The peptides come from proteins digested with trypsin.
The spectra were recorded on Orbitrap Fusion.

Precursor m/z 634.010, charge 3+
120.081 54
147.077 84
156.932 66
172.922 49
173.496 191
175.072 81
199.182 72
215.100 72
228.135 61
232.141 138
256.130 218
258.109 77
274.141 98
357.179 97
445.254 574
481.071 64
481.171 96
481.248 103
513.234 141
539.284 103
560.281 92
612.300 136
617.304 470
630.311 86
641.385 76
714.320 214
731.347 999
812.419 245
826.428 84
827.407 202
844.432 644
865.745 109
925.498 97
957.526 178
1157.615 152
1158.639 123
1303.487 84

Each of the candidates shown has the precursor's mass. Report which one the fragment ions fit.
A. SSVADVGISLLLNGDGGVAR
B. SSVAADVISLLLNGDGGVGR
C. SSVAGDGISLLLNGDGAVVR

Answer: B
Ion types: b and y; matched: 2 for A, 9 for B and 2 for C.

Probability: 0.99
Interpreted peaks: 731.347 y_8 | 844.432 y_9 | 445.254 y_5 | 617.304 y_7 | 812.419 b_9-H2O | 256.130 b_3-H2O | 714.320 y_8-NH3 | 827.407 y_9-NH3 | 513.234 b_6-H2O | 232.141 y_2 | 612.300 b_7-H2O | 274.141 b_3 | 357.179 int VAAD | 925.498 b_10-H2O | 560.281 y_6 | 630.311 b_7 | 147.077 a_2 | 826.428 y_9-H2O | 175.072 b_2 | 258.109 int AAD | 228.135 int LN